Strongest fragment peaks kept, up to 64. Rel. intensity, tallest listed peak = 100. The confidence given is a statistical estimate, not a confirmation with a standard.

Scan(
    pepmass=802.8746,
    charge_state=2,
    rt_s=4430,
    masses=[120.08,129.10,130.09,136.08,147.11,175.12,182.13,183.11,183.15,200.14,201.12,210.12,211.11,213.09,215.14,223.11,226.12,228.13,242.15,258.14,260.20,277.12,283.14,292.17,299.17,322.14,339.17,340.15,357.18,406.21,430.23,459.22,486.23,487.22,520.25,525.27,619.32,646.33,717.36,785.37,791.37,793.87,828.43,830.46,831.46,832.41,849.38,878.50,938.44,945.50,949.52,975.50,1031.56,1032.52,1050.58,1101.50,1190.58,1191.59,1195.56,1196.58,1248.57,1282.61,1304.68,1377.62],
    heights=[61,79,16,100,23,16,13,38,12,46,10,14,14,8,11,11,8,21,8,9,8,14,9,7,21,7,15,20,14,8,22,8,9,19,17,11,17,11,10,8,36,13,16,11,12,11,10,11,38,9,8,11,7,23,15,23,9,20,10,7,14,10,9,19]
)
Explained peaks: 120.08 (F immonium) | 129.10 (y1-H2O) | 130.09 (y1-NH3) | 136.08 (Y immonium) | 147.11 (y1) | 200.14 (a2) | 210.12 (b2-H2O) | 211.11 (b2-NH3) | 228.13 (b2) | 258.14 (y2-NH3) | 277.12 (int. EF) | 339.17 (b3-H2O) | 340.15 (b3-NH3) | 357.18 (b3) | 406.21 (y3) | 486.23 (b4-H2O) | 487.22 (b4-NH3) | 520.25 (y4) | 619.32 (y5) | 791.37 (y7) | 793.87 (precursor-H2O²⁺) | 938.44 (y8) | 1101.50 (y9) | 1248.57 (y10) | 1377.62 (y11)
Top hit: QVEFYFGDVNMQK
Assignment confidence: 0.99
Chemical formula: C73H105N17O22S
Explained intensity: 59%
Backbone bonds with an ion: 9 of 12
Protein match: La protein homolog (100121050, A0A7M7IYU5)
Species: Nasonia vitripennis

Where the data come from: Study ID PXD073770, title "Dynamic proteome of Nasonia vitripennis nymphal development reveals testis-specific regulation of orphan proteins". Organism: Nasonia vitripennis. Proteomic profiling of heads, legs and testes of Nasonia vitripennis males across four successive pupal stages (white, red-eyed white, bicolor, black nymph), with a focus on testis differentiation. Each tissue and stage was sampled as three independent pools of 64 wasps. Protein cleavage by trypsin. Instrument for these spectra: Q Exactive HF.